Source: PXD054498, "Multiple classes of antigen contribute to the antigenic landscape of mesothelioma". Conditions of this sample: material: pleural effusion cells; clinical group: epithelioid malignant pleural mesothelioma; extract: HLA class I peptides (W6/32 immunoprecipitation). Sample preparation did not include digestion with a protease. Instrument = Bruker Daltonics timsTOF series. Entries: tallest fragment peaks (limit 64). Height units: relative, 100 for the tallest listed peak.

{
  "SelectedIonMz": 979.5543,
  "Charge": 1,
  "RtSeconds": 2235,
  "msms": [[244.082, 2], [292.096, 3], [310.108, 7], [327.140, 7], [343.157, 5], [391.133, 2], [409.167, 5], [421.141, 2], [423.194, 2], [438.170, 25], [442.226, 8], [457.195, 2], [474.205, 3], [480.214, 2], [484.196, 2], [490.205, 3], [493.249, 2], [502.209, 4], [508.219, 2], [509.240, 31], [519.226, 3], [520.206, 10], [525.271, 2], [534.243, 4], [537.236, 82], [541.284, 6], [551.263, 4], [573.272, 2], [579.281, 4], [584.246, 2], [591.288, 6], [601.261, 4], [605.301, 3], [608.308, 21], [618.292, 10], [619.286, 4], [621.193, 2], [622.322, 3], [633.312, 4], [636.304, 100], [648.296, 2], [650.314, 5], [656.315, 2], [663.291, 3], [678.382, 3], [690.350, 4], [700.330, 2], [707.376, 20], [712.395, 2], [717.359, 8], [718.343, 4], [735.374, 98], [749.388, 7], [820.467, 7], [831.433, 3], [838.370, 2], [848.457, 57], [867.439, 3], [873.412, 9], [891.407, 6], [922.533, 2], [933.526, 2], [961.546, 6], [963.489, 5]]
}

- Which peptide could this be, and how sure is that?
  GHDQVVVLL
Est. probability: 99%
Other candidates: none in contention

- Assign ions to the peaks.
  310.108	b3
343.157	int(DQV)
421.141	b4-NH3
438.170	b4
442.226	int(DQVV)
480.214	int(HDQV)
509.240	a5
519.226	b5-H2O
520.206	b5-NH3
537.236	b5
608.308	a6
618.292	b6-H2O
619.286	b6-NH3
636.304	b6
707.376	a7
717.359	b7-H2O
718.343	b7-NH3
735.374	b7
820.467	a8
831.433	b8-NH3
848.457	b8
922.533	y8
961.546	precursor-H2O

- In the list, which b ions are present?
  b3, b4, b5, b6, b7 and b8.

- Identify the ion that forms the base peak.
  Peak at m/z 636.304, assigned b6: the first 6 residues (GHDQVV), charge 1+.